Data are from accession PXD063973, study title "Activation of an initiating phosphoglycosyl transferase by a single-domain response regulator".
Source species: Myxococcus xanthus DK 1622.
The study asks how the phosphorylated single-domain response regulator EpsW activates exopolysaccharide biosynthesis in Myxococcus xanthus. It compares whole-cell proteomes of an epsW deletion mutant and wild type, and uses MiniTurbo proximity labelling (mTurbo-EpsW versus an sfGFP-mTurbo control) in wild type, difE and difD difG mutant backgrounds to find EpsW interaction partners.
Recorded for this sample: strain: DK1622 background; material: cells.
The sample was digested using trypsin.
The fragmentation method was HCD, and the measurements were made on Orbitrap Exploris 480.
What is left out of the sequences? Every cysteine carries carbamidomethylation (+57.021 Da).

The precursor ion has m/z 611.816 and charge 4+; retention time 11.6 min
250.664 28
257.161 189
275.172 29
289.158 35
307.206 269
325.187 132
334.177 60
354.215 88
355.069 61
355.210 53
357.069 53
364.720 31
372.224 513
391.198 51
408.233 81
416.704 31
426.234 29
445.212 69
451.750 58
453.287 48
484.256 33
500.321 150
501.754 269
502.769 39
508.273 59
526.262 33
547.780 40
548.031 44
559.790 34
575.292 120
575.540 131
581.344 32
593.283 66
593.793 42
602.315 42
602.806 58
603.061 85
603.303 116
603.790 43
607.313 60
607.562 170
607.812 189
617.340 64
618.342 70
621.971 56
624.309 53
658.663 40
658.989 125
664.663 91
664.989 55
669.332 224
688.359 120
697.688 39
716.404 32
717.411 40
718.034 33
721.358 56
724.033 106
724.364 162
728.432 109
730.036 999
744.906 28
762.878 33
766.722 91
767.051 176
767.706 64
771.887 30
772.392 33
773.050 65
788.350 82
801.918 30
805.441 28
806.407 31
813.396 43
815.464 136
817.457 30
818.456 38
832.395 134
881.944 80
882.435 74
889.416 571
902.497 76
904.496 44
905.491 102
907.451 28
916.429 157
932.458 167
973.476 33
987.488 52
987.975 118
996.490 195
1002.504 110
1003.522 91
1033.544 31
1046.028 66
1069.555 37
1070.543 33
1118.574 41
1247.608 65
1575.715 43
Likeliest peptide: KQPVQTCNLKEDTSSDIKPGAK - secure
Modified residues: only the fixed ones
Calculated monoisotopic mass: 2443.2377 Da
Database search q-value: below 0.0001
Source protein: GAF domain-containing protein (MXAN_3134, Q1D7N6)
Precursor neutral mass: 2443.235 Da
Residues the ladder does not order: K1-Q2, G20-A21
Fragment assignments:
ion	m/z
y5++	250.664
b2	257.161
y3	275.172
y6++	307.206
int(QPV)	325.187
b3	354.215
y7++	364.720
y4	372.224
y8++	408.233
int(PVQT)	426.234
y9++	451.750
b4	453.287
y5	500.321
y20++++	547.780
y20++++ isotope	548.031
y11++	559.790
b5	581.344
precursor-H2O++++	607.313
precursor-NH3++++	607.562
precursor-NH3++++ isotope	607.812
y17+++	621.971
y12++	624.309
y18+++	664.663
y13++	688.359
y19+++	697.688
b12++	721.358
b19+++	724.033
b19+++ isotope	724.364
y7	728.432
y20+++	730.036
y14++	744.906
b13-H2O++	762.878
b21+++	766.722
b21+++ isotope	767.051
b13++	771.887
b13++ isotope	772.392
y15++	801.918
b14-H2O++	806.407
y8	815.464
y16++	881.944
y9	902.497
b16++	916.429
y17++	932.458
y18-H2O++	987.488
y18-NH3++	987.975
y18++	996.490
y19++	1046.028
b9	1069.555
y11	1118.574
y12	1247.608
Apparently also in the isolation window: GYIGYGQEHAK [z=2] - b3 334.177, y3 355.210, b4 391.198, y4 484.256, y6 669.332, y7 832.395, y8 889.416, y9 1002.504